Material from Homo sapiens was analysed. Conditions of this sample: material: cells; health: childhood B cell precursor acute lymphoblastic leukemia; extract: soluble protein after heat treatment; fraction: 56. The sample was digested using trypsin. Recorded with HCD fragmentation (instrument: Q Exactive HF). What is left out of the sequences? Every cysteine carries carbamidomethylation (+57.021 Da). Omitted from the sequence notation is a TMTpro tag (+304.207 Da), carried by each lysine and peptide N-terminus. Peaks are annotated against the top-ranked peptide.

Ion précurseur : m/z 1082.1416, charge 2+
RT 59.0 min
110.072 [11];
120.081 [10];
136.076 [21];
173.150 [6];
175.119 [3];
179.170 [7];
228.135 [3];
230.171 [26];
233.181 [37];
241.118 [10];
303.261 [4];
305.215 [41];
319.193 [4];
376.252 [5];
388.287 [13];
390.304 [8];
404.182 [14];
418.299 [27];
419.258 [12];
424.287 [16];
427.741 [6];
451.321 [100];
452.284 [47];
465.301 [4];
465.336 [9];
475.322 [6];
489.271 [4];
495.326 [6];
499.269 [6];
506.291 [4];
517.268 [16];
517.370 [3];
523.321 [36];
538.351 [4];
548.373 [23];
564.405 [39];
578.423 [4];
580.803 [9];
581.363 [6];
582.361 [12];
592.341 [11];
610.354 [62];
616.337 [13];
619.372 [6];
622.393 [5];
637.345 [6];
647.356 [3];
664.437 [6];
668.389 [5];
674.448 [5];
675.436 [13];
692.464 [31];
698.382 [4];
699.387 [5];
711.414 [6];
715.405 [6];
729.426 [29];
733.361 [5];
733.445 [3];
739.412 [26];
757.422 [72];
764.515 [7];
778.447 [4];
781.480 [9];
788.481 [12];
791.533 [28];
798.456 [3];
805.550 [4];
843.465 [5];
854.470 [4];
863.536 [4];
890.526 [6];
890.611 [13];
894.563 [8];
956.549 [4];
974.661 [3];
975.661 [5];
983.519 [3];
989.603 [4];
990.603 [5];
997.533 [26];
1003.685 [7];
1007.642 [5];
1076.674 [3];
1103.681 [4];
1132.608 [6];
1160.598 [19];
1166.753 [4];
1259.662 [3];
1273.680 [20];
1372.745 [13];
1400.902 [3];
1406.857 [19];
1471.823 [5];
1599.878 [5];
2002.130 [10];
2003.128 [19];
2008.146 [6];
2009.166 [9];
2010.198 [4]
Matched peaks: 451.32 y1 | 564.41 y2 | 692.46 y3 | 791.53 y4 | 1003.69 y6 | 1166.75 y7 | 1406.86 y9 | 452.28 b1 | 523.32 b2 | 610.35 b3 | 757.42 b4 | 854.47 b5 | 997.53 b6 | 1160.60 b7 | 1273.68 b8 | 1372.75 b9 | 1471.82 b10 | 1599.88 b11 | 674.45 y3-H2O | 675.44 y3-NH3 | 592.34 b3-H2O | 739.41 b4-H2O | 424.29 a1 | 495.33 a2 | 582.36 a3 | 729.43 a4 | 1132.61 a7 | 228.14 int VQ | 241.12 int PE[+14.0157] | 404.18 int PE[+14.0157]Y | 517.27 int PE[+14.0157]YL | 616.34 int PE[+14.0157]YLV | 715.41 int PE[+14.0157]YLVV | 120.08 imm(F) | 136.08 imm(Y) | 305.22 whole tag
Assignment: FASFPE[+14.0157]YLVVQIK
Estimated confidence: probable, 90%
Formula: C93[13C]14H165N17[15N]4O25
Calculated mass: 2162.2637 Da
Precursor mass error: +2.3 ppm
Matched intensity: 63%
Cleavages seen: 12 of 12
Species: Homo sapiens
Observed mass: 2162.269 Da
Order taken from the database: none